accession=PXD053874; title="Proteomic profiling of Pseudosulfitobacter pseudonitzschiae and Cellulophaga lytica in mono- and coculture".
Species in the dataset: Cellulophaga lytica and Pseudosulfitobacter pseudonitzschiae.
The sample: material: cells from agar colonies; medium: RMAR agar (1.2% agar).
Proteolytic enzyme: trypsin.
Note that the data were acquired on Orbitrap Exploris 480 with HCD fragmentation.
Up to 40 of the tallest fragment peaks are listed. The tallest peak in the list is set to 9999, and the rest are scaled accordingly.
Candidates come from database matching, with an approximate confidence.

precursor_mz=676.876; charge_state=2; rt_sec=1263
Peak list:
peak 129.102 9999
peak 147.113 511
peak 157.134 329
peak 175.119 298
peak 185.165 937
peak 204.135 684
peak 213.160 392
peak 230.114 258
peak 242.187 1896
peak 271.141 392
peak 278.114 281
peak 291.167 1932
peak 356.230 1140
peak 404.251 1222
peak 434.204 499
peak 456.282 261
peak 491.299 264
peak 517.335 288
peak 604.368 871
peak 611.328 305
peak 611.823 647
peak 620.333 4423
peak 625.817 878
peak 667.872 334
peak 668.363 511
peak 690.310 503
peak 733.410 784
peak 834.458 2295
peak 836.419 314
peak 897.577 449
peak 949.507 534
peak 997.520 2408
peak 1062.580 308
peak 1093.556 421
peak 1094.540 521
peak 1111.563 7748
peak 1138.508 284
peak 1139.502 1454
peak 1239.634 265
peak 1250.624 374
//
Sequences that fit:
1. IKNYTESIISGK (99%)
Formula: C60H101N15O20; Matched intensity: 75%; Cleavages seen: 10 of 11; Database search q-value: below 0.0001; Protein match: Glucose-6-phosphate isomerase (pgi, F0REV5); Protein positions: 128-139; Residues whose order the peaks leave open: I1-K2
Peak assignments: 147.113 -> y1, 204.135 -> y2, 291.167 -> y3, 404.251 -> y4, 517.335 -> y5, 604.368 -> y6, 733.410 -> y7, 834.458 -> y8, 997.520 -> y9, 1111.563 -> y10, 242.187 -> b2, 356.230 -> b3, 836.419 -> b7, 949.507 -> b8, 1062.580 -> b9, 129.102 -> y1-H2O, 1093.556 -> y10-H2O, 1094.540 -> y10-NH3, 611.328 -> y11-H2O²⁺, 611.823 -> y11-NH3²⁺, 667.872 -> precursor-H2O²⁺, 668.363 -> precursor-NH3²⁺, 278.114 -> internal NY